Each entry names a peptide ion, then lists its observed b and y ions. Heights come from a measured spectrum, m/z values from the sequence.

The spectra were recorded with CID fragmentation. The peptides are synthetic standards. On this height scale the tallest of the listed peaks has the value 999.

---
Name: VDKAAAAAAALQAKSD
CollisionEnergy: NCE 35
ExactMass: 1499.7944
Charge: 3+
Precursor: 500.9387
peaks:
  840.457: 50  # b10
  769.420: 40  # b9
  732.389: 30  # y7
  701.370: 20  # y15 2+
  698.383: 40  # b8
  684.386: 260  # b15 2+
  661.352: 70  # y6
  643.857: 20  # y14 2+
  640.870: 999  # b14 2+
  627.346: 20  # b7
  579.809: 20  # y13 2+
  576.822: 100  # b13 2+
  556.309: 20  # b6
  548.267: 160  # y5
  544.291: 20  # y12 2+
  541.304: 210  # b12 2+
  485.272: 50  # b5
  477.274: 220  # b11 2+
  473.254: 40  # y10 2+
  420.732: 160  # b10 2+
  420.209: 120  # y4
  414.235: 20  # b4
  402.217: 40  # y8 2+
  385.214: 100  # b9 2+
  366.698: 20  # y7 2+
  349.695: 20  # b8 2+
  349.172: 70  # y3
  343.198: 20  # b3
  331.179: 40  # y6 2+
  221.077: 160  # y2

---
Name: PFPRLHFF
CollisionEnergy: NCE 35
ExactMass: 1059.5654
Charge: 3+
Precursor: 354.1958
peaks:
  748.425: 40  # b6
  611.366: 40  # b5
  498.282: 27  # b4
  482.264: 472  # y7 2+
  448.250: 999  # b7 2+
  408.729: 823  # y6 2+
  374.716: 959  # b6 2+
  313.155: 338  # y2
  306.187: 40  # b5 2+
  282.152: 54  # y4 2+
  249.645: 81  # b4 2+
  245.128: 203  # b2
  166.086: 257  # y1

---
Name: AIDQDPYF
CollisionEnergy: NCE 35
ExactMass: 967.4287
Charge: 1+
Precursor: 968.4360
peaks:
  803.357: 999  # b7
  784.315: 220  # y6
  669.288: 100  # y5
  640.294: 30  # b6
  543.241: 709  # b5
  541.229: 290  # y4
  428.214: 30  # b4
  426.202: 769  # y3
  329.150: 50  # y2
  300.155: 20  # b3

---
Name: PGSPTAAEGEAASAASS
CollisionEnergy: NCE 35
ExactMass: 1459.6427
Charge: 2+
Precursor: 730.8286
peaks:
  1363.597: 261  # y16
  1355.607: 87  # b16
  1268.575: 652  # b15
  1219.544: 304  # y14
  1197.538: 391  # b14
  1126.501: 348  # b13
  1122.491: 434  # y13
  1039.469: 912  # b12
  1021.443: 261  # y12
  968.432: 434  # b11
  950.406: 521  # y11
  897.395: 695  # b10
  879.369: 478  # y10
  768.352: 217  # b9
  750.326: 565  # y9
  711.331: 999  # b8
  693.305: 521  # y8
  582.288: 695  # b7
  564.262: 695  # y7
  511.251: 608  # b6
  493.225: 348  # y6
  440.214: 217  # b5
  422.188: 478  # y5
  339.166: 130  # b4
  335.156: 87  # y4
  264.119: 43  # y3
  242.114: 261  # b3

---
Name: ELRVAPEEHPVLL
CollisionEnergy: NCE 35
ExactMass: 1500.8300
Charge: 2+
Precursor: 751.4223
peaks:
  1103.609: 20  # y10
  1061.537: 539  # b9
  1004.541: 20  # y9
  933.504: 100  # y8
  924.479: 150  # b8
  795.436: 140  # b7
  707.409: 50  # y6
  686.901: 270  # y12 2+
  685.875: 999  # b12 2+
  666.393: 10  # b6
  629.333: 869  # b11 2+
  579.799: 130  # b10 2+
  578.366: 30  # y5
  569.341: 80  # b5
  531.272: 260  # b9 2+
  498.303: 10  # b4
  467.256: 10  # y8 2+
  441.307: 170  # y4
  399.235: 20  # b3
  344.254: 10  # y3
  245.186: 20  # y2